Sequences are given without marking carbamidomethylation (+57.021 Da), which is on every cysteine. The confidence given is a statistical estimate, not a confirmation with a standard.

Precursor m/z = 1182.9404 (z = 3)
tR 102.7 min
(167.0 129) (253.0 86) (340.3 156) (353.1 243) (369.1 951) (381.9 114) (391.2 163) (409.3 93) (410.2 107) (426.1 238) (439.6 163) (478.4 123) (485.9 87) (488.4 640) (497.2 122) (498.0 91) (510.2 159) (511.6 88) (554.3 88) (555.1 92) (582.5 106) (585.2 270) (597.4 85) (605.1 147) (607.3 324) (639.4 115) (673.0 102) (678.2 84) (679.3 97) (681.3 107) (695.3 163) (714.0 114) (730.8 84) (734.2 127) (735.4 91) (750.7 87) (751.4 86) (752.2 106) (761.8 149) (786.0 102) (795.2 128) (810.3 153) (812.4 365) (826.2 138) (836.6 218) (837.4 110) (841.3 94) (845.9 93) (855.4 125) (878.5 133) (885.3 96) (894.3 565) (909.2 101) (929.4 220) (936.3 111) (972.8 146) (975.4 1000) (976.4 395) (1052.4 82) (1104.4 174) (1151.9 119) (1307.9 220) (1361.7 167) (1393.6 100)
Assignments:
| m/z | ion |
|---|---|
| 369.1 | y3 +PPR |
| 585.2 | y5 +SE |
| 391.2 | y7 2+ +PV |
| 878.5 | y8 +P |
| 439.6 | y8 2+ |
| 975.4 | y9 +P |
| 488.4 | y9 2+ |
| 1104.4 | y10 +E |
| 1361.7 | y12 +QE |
| 681.3 | y12 2+ |
| 894.3 | y16 2+ |
| 340.3 | b3 +ELP |
| 752.2 | b7 |
| 734.2 | b7-H2O |
| 730.8 | y13 2+ or b14 2+ |
| 845.9 | b16 2+ or y15 2+ |
| 929.4 | y17 2+ or b18 2+ |
| 976.4 | y9 13C |
Hits:
#1 ELPSPVEPAQIEVAQTAPTQVQEEPPPVSEPPR (90%)
Mods: none
Share of listed intensity explained: 48%
Bond coverage: 10 of 32
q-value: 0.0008
Measured neutral mass: 3545.799 Da
Order taken from the database: E1-P3, S4-E7, P8-A17, P18-V21, Q22-E23, P27-V28, S29-E30, P31-R33

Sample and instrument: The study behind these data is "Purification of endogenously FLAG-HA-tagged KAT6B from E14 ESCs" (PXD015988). The sample was prepared from Mus musculus. Conditions of this sample: strain: E14 embryonic stem cells; material: nuclear extract; genotype: endogenous N-terminal FLAG-HA-tagged Kat6b; treatment: FLAG affinity purification, bait KAT6B; extract: anti-FLAG pull-down eluate, in-gel trypsin digest. The protease here was trypsin. For these measurements the instrument was Orbitrap Fusion Lumos and fragmentation was done by HCD. Expect fragment mass errors of up to 0.5 m/z.